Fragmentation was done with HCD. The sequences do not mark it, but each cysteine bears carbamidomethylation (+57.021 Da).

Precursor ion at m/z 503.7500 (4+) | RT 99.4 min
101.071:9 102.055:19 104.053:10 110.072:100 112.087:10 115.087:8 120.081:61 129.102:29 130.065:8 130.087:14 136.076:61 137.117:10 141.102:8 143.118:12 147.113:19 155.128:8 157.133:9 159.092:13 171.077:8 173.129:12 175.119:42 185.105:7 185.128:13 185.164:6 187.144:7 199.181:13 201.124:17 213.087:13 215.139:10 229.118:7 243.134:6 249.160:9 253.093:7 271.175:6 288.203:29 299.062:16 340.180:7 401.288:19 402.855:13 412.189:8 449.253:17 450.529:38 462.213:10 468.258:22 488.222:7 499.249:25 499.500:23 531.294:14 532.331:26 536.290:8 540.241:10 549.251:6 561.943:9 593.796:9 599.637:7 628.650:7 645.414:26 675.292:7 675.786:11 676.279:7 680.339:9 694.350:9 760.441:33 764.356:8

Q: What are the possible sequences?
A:
- QSLRPDEDSSHDLMLLR | firm

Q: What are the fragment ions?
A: [(101.071, "a1"), (102.055, "immonium E"), (104.053, "immonium M"), (110.072, "immonium H"), (112.087, "immonium R-NH3"), (173.129, "internal-SL-CO"), (175.119, "y1"), (201.124, "internal-SL"), (213.087, "internal-PD"), (229.118, "internal-DL"), (253.093, "internal-HD"), (271.175, "y2-NH3"), (288.203, "y2"), (340.180, "b6-H2O++"), (401.288, "y3"), (449.253, "y7++"), (462.213, "b8-H2O++"), (468.258, "b4-NH3"), (499.249, "p-H2O++++"), (499.500, "p-NH3++++"), (532.331, "y4"), (536.290, "y9++"), (549.251, "b10-H2O++"), (561.943, "y14+++"), (593.796, "y10++"), (599.637, "y15+++"), (628.650, "y16+++"), (645.414, "y5"), (675.292, "b12-H2O++"), (675.786, "b12-NH3++"), (680.339, "b6-NH3"), (760.441, "y6"), (764.356, "y13++")]

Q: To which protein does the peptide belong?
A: Kallikrein-2 (KLK2, P20151), residues 109 to 125.

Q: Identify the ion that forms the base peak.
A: That's immonium H at m/z 110.072, in other words the immonium ion of histidine.

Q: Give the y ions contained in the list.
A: y1, y2, y3, y4, y5, y6, y7, y9, y10, y13, y14, y15 and y16.

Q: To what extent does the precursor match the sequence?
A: m/z calculated: 503.7521. Resulting error: -4.2 ppm.